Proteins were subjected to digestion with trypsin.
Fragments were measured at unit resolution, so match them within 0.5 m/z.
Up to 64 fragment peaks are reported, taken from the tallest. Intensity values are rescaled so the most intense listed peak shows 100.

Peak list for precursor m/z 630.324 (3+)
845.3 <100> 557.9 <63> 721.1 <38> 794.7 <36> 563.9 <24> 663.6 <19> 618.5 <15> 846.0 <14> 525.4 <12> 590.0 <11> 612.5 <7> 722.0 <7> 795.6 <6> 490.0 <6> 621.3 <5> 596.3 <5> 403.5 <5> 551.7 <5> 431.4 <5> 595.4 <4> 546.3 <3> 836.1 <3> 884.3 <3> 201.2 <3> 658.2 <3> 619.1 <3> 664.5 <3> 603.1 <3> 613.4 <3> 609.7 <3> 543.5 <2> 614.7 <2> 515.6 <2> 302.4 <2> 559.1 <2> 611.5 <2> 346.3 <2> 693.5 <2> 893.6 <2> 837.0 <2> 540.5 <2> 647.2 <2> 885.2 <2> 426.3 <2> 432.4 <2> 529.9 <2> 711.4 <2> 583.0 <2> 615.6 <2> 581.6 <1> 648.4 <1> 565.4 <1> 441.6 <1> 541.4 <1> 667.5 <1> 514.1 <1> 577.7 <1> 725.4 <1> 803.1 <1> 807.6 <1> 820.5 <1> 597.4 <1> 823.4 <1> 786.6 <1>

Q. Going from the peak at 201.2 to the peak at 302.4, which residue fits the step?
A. The gap amounts to 101.2; the matching residue is threonine (T) at residue mass 101.0.

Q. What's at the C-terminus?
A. Arginine (R)

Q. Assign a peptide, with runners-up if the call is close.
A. SLTFDFEAPLTQLHNR
Certainty: very strong

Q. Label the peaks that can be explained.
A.
y8++ 490.0
y9++ +A 525.4
y10++ +E 590.0
y11++ +F 663.6
y12++ +D 721.1
y13++ +F 794.7
y14++ +T 845.3
y14+++ 563.9
b2 +SL 201.2
b3 +T 302.4
y14-H2O+++ 557.9
b5-H2O 546.3

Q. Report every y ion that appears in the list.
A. y8, y9, y10, y11, y12, y13 and y14.

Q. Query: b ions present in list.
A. b2 and b3.